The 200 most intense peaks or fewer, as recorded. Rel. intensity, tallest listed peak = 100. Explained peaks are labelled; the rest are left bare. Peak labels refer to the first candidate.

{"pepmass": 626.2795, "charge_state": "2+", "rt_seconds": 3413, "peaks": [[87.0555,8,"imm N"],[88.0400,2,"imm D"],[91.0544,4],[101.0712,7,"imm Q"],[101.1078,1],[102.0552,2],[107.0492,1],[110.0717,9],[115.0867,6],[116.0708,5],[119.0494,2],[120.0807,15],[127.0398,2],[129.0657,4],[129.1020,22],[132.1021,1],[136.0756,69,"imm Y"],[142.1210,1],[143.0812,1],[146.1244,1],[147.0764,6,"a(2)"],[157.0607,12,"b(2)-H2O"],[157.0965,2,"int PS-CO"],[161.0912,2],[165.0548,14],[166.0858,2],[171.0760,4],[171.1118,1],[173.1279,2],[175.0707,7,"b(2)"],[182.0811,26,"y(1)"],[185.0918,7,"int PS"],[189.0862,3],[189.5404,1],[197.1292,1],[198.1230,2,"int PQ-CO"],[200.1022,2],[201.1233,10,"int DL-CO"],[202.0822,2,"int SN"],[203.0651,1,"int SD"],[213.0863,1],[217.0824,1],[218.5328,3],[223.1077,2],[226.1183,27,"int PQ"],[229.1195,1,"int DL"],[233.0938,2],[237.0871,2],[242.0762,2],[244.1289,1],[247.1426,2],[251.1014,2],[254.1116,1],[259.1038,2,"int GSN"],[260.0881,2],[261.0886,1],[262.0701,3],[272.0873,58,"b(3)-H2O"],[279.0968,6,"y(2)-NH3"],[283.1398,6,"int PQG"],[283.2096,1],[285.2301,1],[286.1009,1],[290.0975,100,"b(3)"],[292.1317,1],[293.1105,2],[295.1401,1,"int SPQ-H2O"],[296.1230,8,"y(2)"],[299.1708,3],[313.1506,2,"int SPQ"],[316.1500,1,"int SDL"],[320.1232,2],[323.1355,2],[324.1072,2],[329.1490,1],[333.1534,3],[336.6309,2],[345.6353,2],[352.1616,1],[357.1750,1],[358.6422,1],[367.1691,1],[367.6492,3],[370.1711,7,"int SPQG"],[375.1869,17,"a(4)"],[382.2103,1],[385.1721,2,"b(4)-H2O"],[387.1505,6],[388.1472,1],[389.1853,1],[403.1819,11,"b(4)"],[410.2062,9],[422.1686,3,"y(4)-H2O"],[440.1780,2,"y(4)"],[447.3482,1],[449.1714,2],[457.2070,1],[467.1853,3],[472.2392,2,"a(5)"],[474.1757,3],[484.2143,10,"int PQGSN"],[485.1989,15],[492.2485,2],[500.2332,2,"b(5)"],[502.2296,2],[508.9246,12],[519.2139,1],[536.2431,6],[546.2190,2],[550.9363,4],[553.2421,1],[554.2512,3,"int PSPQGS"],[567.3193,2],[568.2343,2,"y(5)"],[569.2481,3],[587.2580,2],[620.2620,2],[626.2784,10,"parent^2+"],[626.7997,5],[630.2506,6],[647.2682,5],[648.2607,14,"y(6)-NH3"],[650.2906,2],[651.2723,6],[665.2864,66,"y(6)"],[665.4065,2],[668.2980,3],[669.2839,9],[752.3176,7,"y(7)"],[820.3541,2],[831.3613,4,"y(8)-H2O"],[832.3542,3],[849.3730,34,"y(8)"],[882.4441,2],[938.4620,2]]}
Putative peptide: SSDLPSPQGSNY (confidence 99%)
Formula: C52H78N14O22
Monoisotopic mass: 1250.5415 Da
Explained intensity: 66%
Protein: Pyridoxal kinase (PDXK, O00764)
Species: Homo sapiens
Order not shown by the fragments: G9-S10

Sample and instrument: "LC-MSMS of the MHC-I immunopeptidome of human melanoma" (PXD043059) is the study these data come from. Organism: Homo sapiens. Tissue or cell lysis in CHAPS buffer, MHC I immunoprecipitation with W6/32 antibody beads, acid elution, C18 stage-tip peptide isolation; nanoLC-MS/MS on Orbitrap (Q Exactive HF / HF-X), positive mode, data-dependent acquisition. Experimental condition: extract: MHC class I immunoprecipitated peptides. No enzymatic digestion preceded the measurement of these peptides.